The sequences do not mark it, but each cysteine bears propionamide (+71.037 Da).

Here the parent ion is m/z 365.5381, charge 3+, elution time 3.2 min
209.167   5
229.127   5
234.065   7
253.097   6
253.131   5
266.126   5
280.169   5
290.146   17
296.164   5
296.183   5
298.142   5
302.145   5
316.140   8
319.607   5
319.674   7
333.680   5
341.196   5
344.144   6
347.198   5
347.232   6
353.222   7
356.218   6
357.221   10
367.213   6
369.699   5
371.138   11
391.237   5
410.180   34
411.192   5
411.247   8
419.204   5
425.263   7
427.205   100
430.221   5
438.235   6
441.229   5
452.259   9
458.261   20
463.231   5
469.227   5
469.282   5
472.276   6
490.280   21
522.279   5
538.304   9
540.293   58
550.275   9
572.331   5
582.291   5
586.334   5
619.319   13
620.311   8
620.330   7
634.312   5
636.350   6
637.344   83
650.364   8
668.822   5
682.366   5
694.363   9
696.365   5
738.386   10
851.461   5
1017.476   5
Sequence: DKLTPIHDR
Confidence: 99%
Monoisotopic mass: 1093.5880 Da
Precursor error: +4.1 ppm
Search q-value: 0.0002
Neutral mass: 1093.592 Da
Peptide ends: one end was not made by the enzyme
Stretches of unproven order: D8-R9
Fragment annotation:
209.167   5 = unknown
229.127   5 = unknown
234.065   7 = unknown
253.097   6 = unknown
253.131   5 = unknown
266.126   5 = unknown
280.169   5 = unknown
290.146   17 = y2
296.164   5 = unknown
296.183   5 = unknown
298.142   5 = unknown
302.145   5 = unknown
316.140   8 = unknown
319.607   5 = unknown
319.674   7 = unknown
333.680   5 = unknown
341.196   5 = unknown
344.144   6 = unknown
347.198   5 = unknown
347.232   6 = unknown
353.222   7 = unknown
356.218   6 = unknown
357.221   10 = unknown
367.213   6 = unknown
369.699   5 = y6++
371.138   11 = unknown
391.237   5 = unknown
410.180   34 = y3-NH3
411.192   5 = unknown
411.247   8 = unknown
419.204   5 = unknown
425.263   7 = unknown
427.205   100 = y3
430.221   5 = unknown
438.235   6 = unknown
441.229   5 = b4-NH3
452.259   9 = unknown
458.261   20 = b4
463.231   5 = PIHD internal
469.227   5 = unknown
469.282   5 = unknown
472.276   6 = unknown
490.280   21 = y8++
522.279   5 = y4-H2O
538.304   9 = unknown
540.293   58 = y4
550.275   9 = unknown
572.331   5 = unknown
582.291   5 = unknown
586.334   5 = unknown
619.319   13 = y5-H2O
620.311   8 = y5-NH3
620.330   7 = unknown
634.312   5 = unknown
636.350   6 = unknown
637.344   83 = y5
650.364   8 = unknown
668.822   5 = unknown
682.366   5 = unknown
694.363   9 = unknown
696.365   5 = unknown
738.386   10 = y6
851.461   5 = y7
1017.476   5 = unknown

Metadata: The biological material was derived from Homo sapiens. Cleaved with trypsin. Analysis was carried out on timsTOF Pro.